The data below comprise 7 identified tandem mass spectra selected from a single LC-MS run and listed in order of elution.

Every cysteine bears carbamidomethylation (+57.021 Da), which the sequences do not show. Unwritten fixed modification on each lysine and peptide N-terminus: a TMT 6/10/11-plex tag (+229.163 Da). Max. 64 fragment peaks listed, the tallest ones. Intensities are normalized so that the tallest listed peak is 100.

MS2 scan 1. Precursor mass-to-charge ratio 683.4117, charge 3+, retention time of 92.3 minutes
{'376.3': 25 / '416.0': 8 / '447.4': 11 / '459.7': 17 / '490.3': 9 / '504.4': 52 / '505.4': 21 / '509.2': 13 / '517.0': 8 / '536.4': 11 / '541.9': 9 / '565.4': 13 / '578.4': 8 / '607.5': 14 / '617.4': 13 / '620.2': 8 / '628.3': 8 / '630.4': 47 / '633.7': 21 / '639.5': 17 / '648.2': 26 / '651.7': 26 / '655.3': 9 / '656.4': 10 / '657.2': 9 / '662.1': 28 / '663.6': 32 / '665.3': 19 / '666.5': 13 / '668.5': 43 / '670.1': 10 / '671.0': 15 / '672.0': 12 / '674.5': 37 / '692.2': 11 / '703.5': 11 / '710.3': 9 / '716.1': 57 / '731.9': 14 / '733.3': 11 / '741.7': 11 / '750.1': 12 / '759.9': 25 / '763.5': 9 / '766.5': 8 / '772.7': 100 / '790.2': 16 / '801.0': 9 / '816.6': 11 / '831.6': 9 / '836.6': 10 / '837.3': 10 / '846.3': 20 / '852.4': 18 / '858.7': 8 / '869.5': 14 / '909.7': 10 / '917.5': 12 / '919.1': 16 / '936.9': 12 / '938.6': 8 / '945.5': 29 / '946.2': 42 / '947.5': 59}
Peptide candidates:
#1 DTQTDEIVALKK (confidence 99%)
Monoisotopic mass: 2047.2134 Da | Mass error: -0.0 ppm | Explained intensity: 13% | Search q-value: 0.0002 | Species: Homo sapiens | Precursor neutral mass: 2047.213 Da | Residues the ladder does not order: T2-D5
Peak identities:
{'376.3': 25 unassigned / '416.0': 8 unassigned / '447.4': 11 unassigned / '459.7': 17 unassigned / '490.3': 9 unassigned / '504.4': 52 unassigned / '505.4': 21 unassigned / '509.2': 13 unassigned / '517.0': 8 b7++ / '536.4': 11 unassigned / '541.9': 9 unassigned / '565.4': 13 y6++ / '578.4': 8 unassigned / '607.5': 14 unassigned / '617.4': 13 unassigned / '620.2': 8 unassigned / '628.3': 8 unassigned / '630.4': 47 y7++ / '633.7': 21 unassigned / '639.5': 17 unassigned / '648.2': 26 unassigned / '651.7': 26 unassigned / '655.3': 9 unassigned / '656.4': 10 unassigned / '657.2': 9 unassigned / '662.1': 28 unassigned / '663.6': 32 unassigned / '665.3': 19 unassigned / '666.5': 13 unassigned / '668.5': 43 unassigned / '670.1': 10 unassigned / '671.0': 15 unassigned / '672.0': 12 unassigned / '674.5': 37 unassigned / '692.2': 11 unassigned / '703.5': 11 unassigned / '710.3': 9 unassigned / '716.1': 57 unassigned / '731.9': 14 unassigned / '733.3': 11 y2 / '741.7': 11 unassigned / '750.1': 12 unassigned / '759.9': 25 unassigned / '763.5': 9 unassigned / '766.5': 8 unassigned / '772.7': 100 unassigned / '790.2': 16 b5 / '801.0': 9 unassigned / '816.6': 11 unassigned / '831.6': 9 unassigned / '836.6': 10 unassigned / '837.3': 10 unassigned / '846.3': 20 y3 / '852.4': 18 y11++ / '858.7': 8 unassigned / '869.5': 14 unassigned / '909.7': 10 unassigned / '917.5': 12 y4 / '919.1': 16 b6 / '936.9': 12 unassigned / '938.6': 8 unassigned / '945.5': 29 unassigned / '946.2': 42 unassigned / '947.5': 59 unassigned}

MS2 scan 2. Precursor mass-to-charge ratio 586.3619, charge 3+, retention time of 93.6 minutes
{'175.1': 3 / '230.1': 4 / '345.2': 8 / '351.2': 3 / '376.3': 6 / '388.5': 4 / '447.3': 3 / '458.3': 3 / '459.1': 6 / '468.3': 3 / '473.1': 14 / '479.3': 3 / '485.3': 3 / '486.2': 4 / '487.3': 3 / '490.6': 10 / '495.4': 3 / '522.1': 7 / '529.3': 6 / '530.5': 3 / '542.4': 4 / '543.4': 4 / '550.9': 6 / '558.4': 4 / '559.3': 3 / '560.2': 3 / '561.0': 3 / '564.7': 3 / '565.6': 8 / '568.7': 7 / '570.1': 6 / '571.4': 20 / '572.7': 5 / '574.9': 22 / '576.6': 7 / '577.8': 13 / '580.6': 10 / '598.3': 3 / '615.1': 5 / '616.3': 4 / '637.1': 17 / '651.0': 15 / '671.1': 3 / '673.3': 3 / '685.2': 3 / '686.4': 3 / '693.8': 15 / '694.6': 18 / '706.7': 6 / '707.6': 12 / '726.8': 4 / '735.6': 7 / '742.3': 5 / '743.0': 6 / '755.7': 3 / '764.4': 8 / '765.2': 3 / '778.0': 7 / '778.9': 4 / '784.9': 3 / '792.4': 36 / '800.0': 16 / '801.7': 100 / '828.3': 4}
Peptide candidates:
#1 DLASVSLKNPVR (confidence 99%)
Monoisotopic mass: 1756.0613 Da | Mass error: +1.5 ppm | Explained intensity: 22% | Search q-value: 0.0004 | Species: Homo sapiens | Precursor neutral mass: 1756.064 Da | Residues the ladder does not order: L2-A3, V5-K8, P10-V11
Peak identities:
{'175.1': 3 y1 / '230.1': 4 unassigned / '345.2': 8 b1 / '351.2': 3 unassigned / '376.3': 6 unassigned / '388.5': 4 unassigned / '447.3': 3 unassigned / '458.3': 3 unassigned / '459.1': 6 unassigned / '468.3': 3 unassigned / '473.1': 14 unassigned / '479.3': 3 unassigned / '485.3': 3 y4 / '486.2': 4 unassigned / '487.3': 3 unassigned / '490.6': 10 unassigned / '495.4': 3 unassigned / '522.1': 7 unassigned / '529.3': 6 b3 / '530.5': 3 unassigned / '542.4': 4 unassigned / '543.4': 4 unassigned / '550.9': 6 unassigned / '558.4': 4 unassigned / '559.3': 3 unassigned / '560.2': 3 unassigned / '561.0': 3 unassigned / '564.7': 3 unassigned / '565.6': 8 unassigned / '568.7': 7 unassigned / '570.1': 6 unassigned / '571.4': 20 y8++ / '572.7': 5 unassigned / '574.9': 22 unassigned / '576.6': 7 unassigned / '577.8': 13 unassigned / '580.6': 10 p-H2O+++ / '598.3': 3 unassigned / '615.1': 5 unassigned / '616.3': 4 unassigned / '637.1': 17 b8++ / '651.0': 15 unassigned / '671.1': 3 unassigned / '673.3': 3 unassigned / '685.2': 3 unassigned / '686.4': 3 unassigned / '693.8': 15 b9++ / '694.6': 18 unassigned / '706.7': 6 unassigned / '707.6': 12 unassigned / '726.8': 4 unassigned / '735.6': 7 unassigned / '742.3': 5 unassigned / '743.0': 6 unassigned / '755.7': 3 unassigned / '764.4': 8 unassigned / '765.2': 3 unassigned / '778.0': 7 unassigned / '778.9': 4 unassigned / '784.9': 3 unassigned / '792.4': 36 b11++ / '800.0': 16 unassigned / '801.7': 100 unassigned / '828.3': 4 unassigned}

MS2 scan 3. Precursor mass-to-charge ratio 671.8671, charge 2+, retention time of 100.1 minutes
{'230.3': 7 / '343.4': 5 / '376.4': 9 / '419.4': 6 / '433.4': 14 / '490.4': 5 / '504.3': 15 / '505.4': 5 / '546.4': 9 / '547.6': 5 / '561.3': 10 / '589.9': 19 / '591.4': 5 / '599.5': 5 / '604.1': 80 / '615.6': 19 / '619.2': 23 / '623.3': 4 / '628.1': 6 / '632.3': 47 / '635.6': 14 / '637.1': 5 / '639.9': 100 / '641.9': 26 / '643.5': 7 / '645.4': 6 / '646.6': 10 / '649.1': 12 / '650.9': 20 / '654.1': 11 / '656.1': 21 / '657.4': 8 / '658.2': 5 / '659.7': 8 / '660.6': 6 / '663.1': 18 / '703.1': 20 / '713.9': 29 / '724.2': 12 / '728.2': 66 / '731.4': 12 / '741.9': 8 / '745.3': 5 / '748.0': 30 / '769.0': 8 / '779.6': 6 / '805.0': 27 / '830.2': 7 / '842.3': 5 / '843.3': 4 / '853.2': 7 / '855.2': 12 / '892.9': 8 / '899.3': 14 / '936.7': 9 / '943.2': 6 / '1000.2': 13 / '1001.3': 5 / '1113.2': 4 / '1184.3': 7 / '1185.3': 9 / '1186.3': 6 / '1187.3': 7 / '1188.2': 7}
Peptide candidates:
#1 LFECMGK (confidence 90%)
Monoisotopic mass: 1341.7191 Da | Mass error: +0.4 ppm | Explained intensity: 10% | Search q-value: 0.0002 | Species: Homo sapiens | Precursor neutral mass: 1341.720 Da | Residues the ladder does not order: C4-M5, G6-K7
Peak identities:
{'230.3': 7 unassigned / '343.4': 5 unassigned / '376.4': 9 unassigned / '419.4': 6 unassigned / '433.4': 14 y2 / '490.4': 5 unassigned / '504.3': 15 unassigned / '505.4': 5 unassigned / '546.4': 9 unassigned / '547.6': 5 unassigned / '561.3': 10 unassigned / '589.9': 19 unassigned / '591.4': 5 a3 / '599.5': 5 unassigned / '604.1': 80 unassigned / '615.6': 19 unassigned / '619.2': 23 b3 / '623.3': 4 unassigned / '628.1': 6 unassigned / '632.3': 47 unassigned / '635.6': 14 unassigned / '637.1': 5 unassigned / '639.9': 100 unassigned / '641.9': 26 unassigned / '643.5': 7 unassigned / '645.4': 6 unassigned / '646.6': 10 unassigned / '649.1': 12 unassigned / '650.9': 20 unassigned / '654.1': 11 unassigned / '656.1': 21 unassigned / '657.4': 8 unassigned / '658.2': 5 unassigned / '659.7': 8 unassigned / '660.6': 6 unassigned / '663.1': 18 p-H2O++ / '703.1': 20 unassigned / '713.9': 29 unassigned / '724.2': 12 y4 / '728.2': 66 unassigned / '731.4': 12 unassigned / '741.9': 8 unassigned / '745.3': 5 unassigned / '748.0': 30 unassigned / '769.0': 8 unassigned / '779.6': 6 unassigned / '805.0': 27 unassigned / '830.2': 7 unassigned / '842.3': 5 unassigned / '843.3': 4 unassigned / '853.2': 7 y5 / '855.2': 12 unassigned / '892.9': 8 unassigned / '899.3': 14 unassigned / '936.7': 9 unassigned / '943.2': 6 unassigned / '1000.2': 13 y6 / '1001.3': 5 y6 M+1 / '1113.2': 4 unassigned / '1184.3': 7 unassigned / '1185.3': 9 unassigned / '1186.3': 6 unassigned / '1187.3': 7 unassigned / '1188.2': 7 unassigned}

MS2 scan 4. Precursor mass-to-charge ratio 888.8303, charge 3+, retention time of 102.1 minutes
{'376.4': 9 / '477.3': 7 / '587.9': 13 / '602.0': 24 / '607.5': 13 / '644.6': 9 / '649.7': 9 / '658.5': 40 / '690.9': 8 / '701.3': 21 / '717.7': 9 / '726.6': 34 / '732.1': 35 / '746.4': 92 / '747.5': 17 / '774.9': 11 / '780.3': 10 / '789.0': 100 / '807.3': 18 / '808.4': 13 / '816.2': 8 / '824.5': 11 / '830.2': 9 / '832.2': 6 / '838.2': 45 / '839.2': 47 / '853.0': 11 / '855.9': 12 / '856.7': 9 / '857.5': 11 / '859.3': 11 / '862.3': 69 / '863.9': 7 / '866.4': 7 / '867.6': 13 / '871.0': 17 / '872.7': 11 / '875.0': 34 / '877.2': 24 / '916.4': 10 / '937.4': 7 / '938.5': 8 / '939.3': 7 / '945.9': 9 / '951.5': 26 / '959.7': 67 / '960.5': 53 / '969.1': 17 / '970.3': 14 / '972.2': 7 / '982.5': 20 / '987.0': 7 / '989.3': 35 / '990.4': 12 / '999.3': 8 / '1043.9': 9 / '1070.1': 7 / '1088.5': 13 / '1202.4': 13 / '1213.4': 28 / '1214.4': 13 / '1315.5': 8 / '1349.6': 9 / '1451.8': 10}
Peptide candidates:
#1 KINNNCIFNVNEPATTK (confidence 99%)
Monoisotopic mass: 2663.4674 Da | Mass error: +0.6 ppm | Explained intensity: 45% | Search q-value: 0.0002 | Species: Homo sapiens | Precursor neutral mass: 2663.469 Da | Residues the ladder does not order: K1-I7, F8-N9, P13-A14
Peak identities:
{'376.4': 9 y1 / '477.3': 7 y2 / '587.9': 13 unassigned / '602.0': 24 y9++ or b6++ / '607.5': 13 unassigned / '644.6': 9 unassigned / '649.7': 9 unassigned / '658.5': 40 b7++ / '690.9': 8 unassigned / '701.3': 21 unassigned / '717.7': 9 unassigned / '726.6': 34 unassigned / '732.1': 35 y11++ or b8++ / '746.4': 92 y5 / '747.5': 17 y5 M+1 / '774.9': 11 unassigned / '780.3': 10 unassigned / '789.0': 100 b9++ / '807.3': 18 unassigned / '808.4': 13 unassigned / '816.2': 8 unassigned / '824.5': 11 unassigned / '830.2': 9 unassigned / '832.2': 6 unassigned / '838.2': 45 b10++ / '839.2': 47 unassigned / '853.0': 11 unassigned / '855.9': 12 unassigned / '856.7': 9 unassigned / '857.5': 11 unassigned / '859.3': 11 unassigned / '862.3': 69 unassigned / '863.9': 7 unassigned / '866.4': 7 unassigned / '867.6': 13 unassigned / '871.0': 17 unassigned / '872.7': 11 unassigned / '875.0': 34 y6 / '877.2': 24 unassigned / '916.4': 10 unassigned / '937.4': 7 unassigned / '938.5': 8 unassigned / '939.3': 7 unassigned / '945.9': 9 unassigned / '951.5': 26 unassigned / '959.7': 67 b12++ / '960.5': 53 unassigned / '969.1': 17 unassigned / '970.3': 14 unassigned / '972.2': 7 unassigned / '982.5': 20 unassigned / '987.0': 7 unassigned / '989.3': 35 y7 / '990.4': 12 y7 M+1 / '999.3': 8 b13-H2O++ / '1043.9': 9 b14++ / '1070.1': 7 unassigned / '1088.5': 13 y8 / '1202.4': 13 y9 or b6 / '1213.4': 28 unassigned / '1214.4': 13 unassigned / '1315.5': 8 b7 / '1349.6': 9 y10 / '1451.8': 10 unassigned}

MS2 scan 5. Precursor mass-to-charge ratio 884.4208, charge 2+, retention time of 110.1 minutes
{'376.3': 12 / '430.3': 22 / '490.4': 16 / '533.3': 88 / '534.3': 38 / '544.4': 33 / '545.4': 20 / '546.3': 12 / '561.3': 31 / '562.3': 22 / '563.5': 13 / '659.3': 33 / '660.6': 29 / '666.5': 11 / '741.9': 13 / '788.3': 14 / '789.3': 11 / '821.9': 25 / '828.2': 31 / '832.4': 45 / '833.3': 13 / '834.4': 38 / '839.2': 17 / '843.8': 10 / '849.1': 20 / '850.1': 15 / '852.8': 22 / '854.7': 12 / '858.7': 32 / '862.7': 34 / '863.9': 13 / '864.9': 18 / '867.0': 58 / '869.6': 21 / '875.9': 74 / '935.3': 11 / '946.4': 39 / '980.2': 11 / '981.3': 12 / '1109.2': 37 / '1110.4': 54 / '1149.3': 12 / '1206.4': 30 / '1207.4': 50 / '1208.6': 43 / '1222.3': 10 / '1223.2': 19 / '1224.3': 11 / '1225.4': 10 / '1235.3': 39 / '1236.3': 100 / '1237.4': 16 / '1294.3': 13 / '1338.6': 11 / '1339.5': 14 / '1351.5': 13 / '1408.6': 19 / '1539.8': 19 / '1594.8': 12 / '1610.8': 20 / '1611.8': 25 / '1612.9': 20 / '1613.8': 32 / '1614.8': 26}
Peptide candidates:
#1 GMDSCSLEIANWR (confidence 90%)
Monoisotopic mass: 1766.8283 Da | Mass error: -0.7 ppm | Explained intensity: 22% | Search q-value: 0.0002 | Species: Homo sapiens | Precursor neutral mass: 1766.827 Da | Residues the ladder does not order: G1-D3, S4-S6, A10-R13
Peak identities:
{'376.3': 12 unassigned / '430.3': 22 unassigned / '490.4': 16 unassigned / '533.3': 88 b3 / '534.3': 38 b3 M+1 / '544.4': 33 unassigned / '545.4': 20 unassigned / '546.3': 12 unassigned / '561.3': 31 unassigned / '562.3': 22 unassigned / '563.5': 13 unassigned / '659.3': 33 y5 / '660.6': 29 unassigned / '666.5': 11 unassigned / '741.9': 13 unassigned / '788.3': 14 y6 / '789.3': 11 unassigned / '821.9': 25 unassigned / '828.2': 31 unassigned / '832.4': 45 unassigned / '833.3': 13 unassigned / '834.4': 38 unassigned / '839.2': 17 a6 / '843.8': 10 unassigned / '849.1': 20 b6-H2O / '850.1': 15 unassigned / '852.8': 22 unassigned / '854.7': 12 unassigned / '858.7': 32 unassigned / '862.7': 34 unassigned / '863.9': 13 unassigned / '864.9': 18 unassigned / '867.0': 58 b6 / '869.6': 21 unassigned / '875.9': 74 unassigned / '935.3': 11 unassigned / '946.4': 39 unassigned / '980.2': 11 b7 / '981.3': 12 unassigned / '1109.2': 37 b8 / '1110.4': 54 unassigned / '1149.3': 12 unassigned / '1206.4': 30 unassigned / '1207.4': 50 unassigned / '1208.6': 43 unassigned / '1222.3': 10 b9 / '1223.2': 19 unassigned / '1224.3': 11 unassigned / '1225.4': 10 unassigned / '1235.3': 39 y10 / '1236.3': 100 unassigned / '1237.4': 16 unassigned / '1294.3': 13 unassigned / '1338.6': 11 unassigned / '1339.5': 14 unassigned / '1351.5': 13 unassigned / '1408.6': 19 unassigned / '1539.8': 19 unassigned / '1594.8': 12 unassigned / '1610.8': 20 unassigned / '1611.8': 25 unassigned / '1612.9': 20 unassigned / '1613.8': 32 unassigned / '1614.8': 26 unassigned}

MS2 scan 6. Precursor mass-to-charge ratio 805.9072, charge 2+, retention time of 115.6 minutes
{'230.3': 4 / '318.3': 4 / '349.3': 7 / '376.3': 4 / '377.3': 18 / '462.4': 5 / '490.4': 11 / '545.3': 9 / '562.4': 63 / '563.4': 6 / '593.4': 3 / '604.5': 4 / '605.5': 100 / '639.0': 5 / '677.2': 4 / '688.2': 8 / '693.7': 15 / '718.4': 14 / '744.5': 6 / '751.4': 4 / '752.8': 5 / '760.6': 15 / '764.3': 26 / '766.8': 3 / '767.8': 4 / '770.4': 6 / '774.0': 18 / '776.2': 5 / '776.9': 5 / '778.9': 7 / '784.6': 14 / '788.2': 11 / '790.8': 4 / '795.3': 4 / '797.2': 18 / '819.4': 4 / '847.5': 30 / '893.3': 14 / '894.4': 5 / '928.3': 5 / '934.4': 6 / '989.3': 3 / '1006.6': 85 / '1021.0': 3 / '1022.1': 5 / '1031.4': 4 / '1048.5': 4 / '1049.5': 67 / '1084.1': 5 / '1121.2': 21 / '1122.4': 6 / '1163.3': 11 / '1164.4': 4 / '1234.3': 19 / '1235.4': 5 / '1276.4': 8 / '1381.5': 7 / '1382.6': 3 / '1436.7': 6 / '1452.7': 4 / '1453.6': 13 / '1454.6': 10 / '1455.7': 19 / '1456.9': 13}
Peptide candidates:
#1 FIDLESDNLCR (confidence 99%)
Monoisotopic mass: 1609.7973 Da | Mass error: +1.6 ppm | Explained intensity: 68% | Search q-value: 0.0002 | Species: Homo sapiens | Precursor neutral mass: 1609.800 Da | Residues the ladder does not order: L9-C10
Peak identities:
{'230.3': 4 unassigned / '318.3': 4 unassigned / '349.3': 7 a1 / '376.3': 4 unassigned / '377.3': 18 b1 / '462.4': 5 a2 / '490.4': 11 b2 / '545.3': 9 y4-NH3 / '562.4': 63 y4 / '563.4': 6 y4 M+1 / '593.4': 3 unassigned / '604.5': 4 unassigned / '605.5': 100 b3 / '639.0': 5 unassigned / '677.2': 4 y5 / '688.2': 8 unassigned / '693.7': 15 unassigned / '718.4': 14 b4 / '744.5': 6 unassigned / '751.4': 4 unassigned / '752.8': 5 unassigned / '760.6': 15 unassigned / '764.3': 26 y6 / '766.8': 3 unassigned / '767.8': 4 unassigned / '770.4': 6 unassigned / '774.0': 18 unassigned / '776.2': 5 unassigned / '776.9': 5 unassigned / '778.9': 7 unassigned / '784.6': 14 unassigned / '788.2': 11 unassigned / '790.8': 4 unassigned / '795.3': 4 unassigned / '797.2': 18 p-H2O++ / '819.4': 4 unassigned / '847.5': 30 b5 / '893.3': 14 y7 / '894.4': 5 y7 M+1 / '928.3': 5 unassigned / '934.4': 6 b6 / '989.3': 3 unassigned / '1006.6': 85 y8 / '1021.0': 3 unassigned / '1022.1': 5 unassigned / '1031.4': 4 unassigned / '1048.5': 4 unassigned / '1049.5': 67 b7 / '1084.1': 5 unassigned / '1121.2': 21 y9 / '1122.4': 6 y9 M+1 / '1163.3': 11 b8 / '1164.4': 4 b8 M+1 / '1234.3': 19 y10 / '1235.4': 5 y10 M+1 / '1276.4': 8 unassigned / '1381.5': 7 unassigned / '1382.6': 3 unassigned / '1436.7': 6 b10 / '1452.7': 4 unassigned / '1453.6': 13 unassigned / '1454.6': 10 unassigned / '1455.7': 19 unassigned / '1456.9': 13 unassigned}

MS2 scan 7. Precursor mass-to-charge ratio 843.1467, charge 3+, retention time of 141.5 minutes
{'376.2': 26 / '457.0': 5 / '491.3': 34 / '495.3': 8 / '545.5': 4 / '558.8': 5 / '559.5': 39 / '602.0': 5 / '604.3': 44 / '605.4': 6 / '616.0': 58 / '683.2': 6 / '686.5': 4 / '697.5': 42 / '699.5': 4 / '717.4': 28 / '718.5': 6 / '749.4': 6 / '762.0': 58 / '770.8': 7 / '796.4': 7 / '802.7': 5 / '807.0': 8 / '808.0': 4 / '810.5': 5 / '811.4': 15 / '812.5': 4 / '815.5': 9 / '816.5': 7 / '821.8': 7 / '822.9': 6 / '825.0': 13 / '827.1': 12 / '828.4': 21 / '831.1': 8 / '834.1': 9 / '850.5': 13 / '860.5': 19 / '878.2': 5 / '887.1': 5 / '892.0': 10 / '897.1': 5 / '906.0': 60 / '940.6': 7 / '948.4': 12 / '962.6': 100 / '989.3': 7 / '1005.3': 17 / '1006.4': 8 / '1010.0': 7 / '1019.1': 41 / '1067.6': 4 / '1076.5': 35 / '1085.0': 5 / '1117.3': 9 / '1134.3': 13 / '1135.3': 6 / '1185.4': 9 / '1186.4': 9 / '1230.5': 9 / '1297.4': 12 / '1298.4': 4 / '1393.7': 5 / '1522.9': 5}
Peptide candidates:
#1 KVTAMQLYECQLIDK (confidence 99%)
Monoisotopic mass: 2526.4158 Da | Mass error: +1.0 ppm | Explained intensity: 74% | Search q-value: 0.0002 | Species: Homo sapiens | Precursor neutral mass: 2526.418 Da | Residues the ladder does not order: K1-V2, T3-M5, Q6-L7, C10-Q11
Peak identities:
{'376.2': 26 y1 / '457.0': 5 unassigned / '491.3': 34 y2 / '495.3': 8 b5++ / '545.5': 4 unassigned / '558.8': 5 unassigned / '559.5': 39 b6++ or a1 / '602.0': 5 unassigned / '604.3': 44 y3 / '605.4': 6 y3 M+1 / '616.0': 58 b7++ / '683.2': 6 unassigned / '686.5': 4 b2 / '697.5': 42 b8++ / '699.5': 4 y4-H2O / '717.4': 28 y4 / '718.5': 6 y4 M+1 / '749.4': 6 unassigned / '762.0': 58 b9++ / '770.8': 7 unassigned / '796.4': 7 unassigned / '802.7': 5 unassigned / '807.0': 8 unassigned / '808.0': 4 unassigned / '810.5': 5 unassigned / '811.4': 15 unassigned / '812.5': 4 unassigned / '815.5': 9 unassigned / '816.5': 7 unassigned / '821.8': 7 unassigned / '822.9': 6 unassigned / '825.0': 13 unassigned / '827.1': 12 unassigned / '828.4': 21 y5-NH3 / '831.1': 8 unassigned / '834.1': 9 unassigned / '850.5': 13 unassigned / '860.5': 19 unassigned / '878.2': 5 unassigned / '887.1': 5 unassigned / '892.0': 10 unassigned / '897.1': 5 unassigned / '906.0': 60 b11++ / '940.6': 7 unassigned / '948.4': 12 unassigned / '962.6': 100 b12++ / '989.3': 7 b5 / '1005.3': 17 y6 / '1006.4': 8 y6 M+1 / '1010.0': 7 b13-H2O++ / '1019.1': 41 b13++ / '1067.6': 4 b14-H2O++ / '1076.5': 35 b14++ / '1085.0': 5 unassigned / '1117.3': 9 b6 or y7-NH3 / '1134.3': 13 y7 / '1135.3': 6 y7 M+1 / '1185.4': 9 unassigned / '1186.4': 9 unassigned / '1230.5': 9 b7 / '1297.4': 12 y8 / '1298.4': 4 y8 M+1 / '1393.7': 5 b8 / '1522.9': 5 b9}

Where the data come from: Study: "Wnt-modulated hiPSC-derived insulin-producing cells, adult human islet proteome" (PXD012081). The sample analysed here came from Homo sapiens. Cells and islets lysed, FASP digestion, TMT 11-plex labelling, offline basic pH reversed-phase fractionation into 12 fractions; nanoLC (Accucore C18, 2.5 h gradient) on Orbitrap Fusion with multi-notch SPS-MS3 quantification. Recorded for this sample: run type: fraction series; material: hiPSC-derived pancreatic endocrine cells and adult pancreatic islets (mixed in TMT pool); extract: basic pH reversed-phase peptide fraction. The sample was digested using trypsin. Setup: Orbitrap Fusion, CID. Expect fragment mass errors of up to 0.5 m/z.